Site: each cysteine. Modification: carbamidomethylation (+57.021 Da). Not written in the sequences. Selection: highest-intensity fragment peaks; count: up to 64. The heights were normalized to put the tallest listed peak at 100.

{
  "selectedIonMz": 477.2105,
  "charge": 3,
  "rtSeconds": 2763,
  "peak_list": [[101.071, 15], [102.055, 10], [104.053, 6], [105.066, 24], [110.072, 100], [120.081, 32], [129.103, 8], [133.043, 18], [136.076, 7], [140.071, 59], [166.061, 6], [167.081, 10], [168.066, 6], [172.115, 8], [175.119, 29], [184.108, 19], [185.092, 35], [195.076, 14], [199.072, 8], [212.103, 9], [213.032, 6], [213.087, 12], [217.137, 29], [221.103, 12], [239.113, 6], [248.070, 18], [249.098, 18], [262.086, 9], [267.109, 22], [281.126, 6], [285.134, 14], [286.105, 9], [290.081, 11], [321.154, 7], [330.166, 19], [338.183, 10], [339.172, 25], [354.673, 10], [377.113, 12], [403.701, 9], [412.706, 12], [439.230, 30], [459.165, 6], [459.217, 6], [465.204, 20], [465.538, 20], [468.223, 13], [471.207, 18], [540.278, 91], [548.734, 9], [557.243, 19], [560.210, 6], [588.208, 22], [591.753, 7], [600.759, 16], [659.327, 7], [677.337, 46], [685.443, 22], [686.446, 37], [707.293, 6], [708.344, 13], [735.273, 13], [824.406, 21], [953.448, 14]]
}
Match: QTSCEFHTTYR 99%
Chemical formula: C60H88N18O21S | Calculated mass: 1428.6092 Da | Precursor mass error: +0.3 ppm | Bond coverage: 9 of 10 | Taxon: Leishmania tarentolae | Measured neutral mass: 1428.610 Da | Order not shown by the fragments: Q1-T2
Fragment ions: 101.07 (a1), 102.06 (immonium E), 110.07 (immonium H), 120.08 (immonium F), 133.04 (immonium C(cam)), 136.08 (immonium Y), 175.12 (y1), 212.10 (b2-H2O), 213.09 (b2-NH3), 221.10 (internal HT-H2O), 239.11 (internal HT), 248.07 (internal SC), 262.09 (internal CE-CO), 285.13 (internal FH), 290.08 (internal CE), 321.15 (y2-NH3), 330.17 (y5-H2O 2+), 338.18 (y2), 339.17 (y5 2+), 377.11 (internal SCE), 403.70 (y6-H2O 2+), 412.71 (y6 2+), 439.23 (y3), 459.17 (b4-H2O), 468.22 (y7-H2O 2+), 471.21 (p-H2O 3+), 540.28 (y4), 548.73 (y8-NH3 2+), 557.24 (y8 2+), 588.21 (b5-H2O), 591.75 (y9-H2O 2+), 600.76 (y9 2+), 659.33 (y5-H2O), 677.34 (y5), 735.27 (b6-H2O), 824.41 (y6), 953.45 (y7)

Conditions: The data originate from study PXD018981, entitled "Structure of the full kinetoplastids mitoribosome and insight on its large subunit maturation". The study's record names Leishmania tarentolae and Trypanosoma cruzi cruzi. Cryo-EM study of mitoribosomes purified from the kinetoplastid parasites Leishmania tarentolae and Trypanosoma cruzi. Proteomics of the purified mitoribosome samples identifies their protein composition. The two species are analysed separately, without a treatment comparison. enzyme=trypsin. Setup: Q Exactive, HCD.